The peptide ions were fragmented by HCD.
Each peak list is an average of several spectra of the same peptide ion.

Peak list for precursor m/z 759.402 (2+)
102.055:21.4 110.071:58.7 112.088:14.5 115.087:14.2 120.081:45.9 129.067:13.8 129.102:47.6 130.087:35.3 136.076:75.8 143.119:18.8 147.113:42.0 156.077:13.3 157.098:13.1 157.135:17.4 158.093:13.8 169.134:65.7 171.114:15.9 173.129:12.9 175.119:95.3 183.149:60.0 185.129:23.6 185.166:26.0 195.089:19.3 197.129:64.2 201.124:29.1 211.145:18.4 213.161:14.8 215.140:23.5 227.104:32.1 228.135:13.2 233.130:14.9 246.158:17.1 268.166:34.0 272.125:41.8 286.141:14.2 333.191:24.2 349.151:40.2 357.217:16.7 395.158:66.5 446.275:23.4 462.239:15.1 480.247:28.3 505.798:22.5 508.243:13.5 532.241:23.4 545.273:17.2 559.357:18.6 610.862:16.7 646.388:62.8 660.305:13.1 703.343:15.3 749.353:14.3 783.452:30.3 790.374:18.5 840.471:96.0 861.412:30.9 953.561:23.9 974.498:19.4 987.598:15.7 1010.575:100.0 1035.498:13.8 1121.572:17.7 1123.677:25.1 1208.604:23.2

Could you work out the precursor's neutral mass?
1516.789 Da, where the mass equals 2 times (m/z − 1.00728).

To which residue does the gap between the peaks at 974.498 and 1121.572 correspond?
Between the peaks lies a gap of 147.074, matching phenylalanine (F), for which the residue mass is 147.068.

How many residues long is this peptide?
Number of residues: 15.

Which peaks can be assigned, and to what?
175.119 is y1, 703.343 is y7, 790.374 is y8, 861.412 is y9, 974.498 is y10, 1121.572 is y11, 1208.604 is y12, 197.129 is b2, 158.093 is y1-NH3, 532.241 is y5-NH3, 169.134 is a2, 102.055 is imm. E, 112.088 is imm. R-NH3, 120.081 is imm. F

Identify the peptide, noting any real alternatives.
PVLSFLASPGGTSER, probability 0.99

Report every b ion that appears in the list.
b2.

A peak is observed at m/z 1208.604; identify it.
m/z 1208.604, ion y12, the last 12 residues (SFLASPGGTSER), charge 1+.

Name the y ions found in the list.
y1, y7, y8, y9, y10, y11 and y12.